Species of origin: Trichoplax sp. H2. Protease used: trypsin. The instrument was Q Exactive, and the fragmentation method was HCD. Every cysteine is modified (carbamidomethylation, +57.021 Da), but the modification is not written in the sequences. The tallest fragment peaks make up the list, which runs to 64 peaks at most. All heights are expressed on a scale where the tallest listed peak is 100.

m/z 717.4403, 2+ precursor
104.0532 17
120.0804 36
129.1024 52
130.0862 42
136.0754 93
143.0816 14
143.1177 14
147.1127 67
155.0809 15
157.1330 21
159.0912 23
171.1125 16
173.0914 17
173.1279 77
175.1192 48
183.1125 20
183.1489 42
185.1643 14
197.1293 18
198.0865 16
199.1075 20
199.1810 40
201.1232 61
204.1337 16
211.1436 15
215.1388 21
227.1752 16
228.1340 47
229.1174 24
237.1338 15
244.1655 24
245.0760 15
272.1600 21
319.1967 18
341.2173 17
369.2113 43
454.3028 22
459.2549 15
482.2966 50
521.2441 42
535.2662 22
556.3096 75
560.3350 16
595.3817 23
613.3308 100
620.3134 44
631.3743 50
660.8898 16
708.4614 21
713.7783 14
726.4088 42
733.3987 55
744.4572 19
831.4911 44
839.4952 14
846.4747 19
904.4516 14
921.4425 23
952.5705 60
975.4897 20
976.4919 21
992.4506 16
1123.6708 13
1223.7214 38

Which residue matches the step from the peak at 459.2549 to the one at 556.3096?
Observed 97.0547, residue mass 97.0528, matched to proline (P).

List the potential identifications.
LPTGILLIGPPGTGK
Assignment confidence: almost certain, 99%
Other possibilities: n/a

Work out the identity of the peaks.
613.3308 y7, 556.3096 y6, 147.1127 y1, 952.5705 y10, 129.1024 y1-18, 482.2966 b5, 369.2113 b4, 130.0862 y1-17, 726.4088 y8, 183.1489 a2, 1223.7214 y13, 595.3817 b6, 454.3028 a5, 272.1600 int. TGI, 708.4614 b7, 341.2173 a4, 204.1337 y2, 660.8898 y14^2, 459.2549 y5, 211.1436 b2, 839.4952 y9

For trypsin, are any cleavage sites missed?
There are none.

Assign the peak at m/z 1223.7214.
m/z 1223.7214 = y13; the last 13 residues (TGILLIGPPGTGK), charge 1+.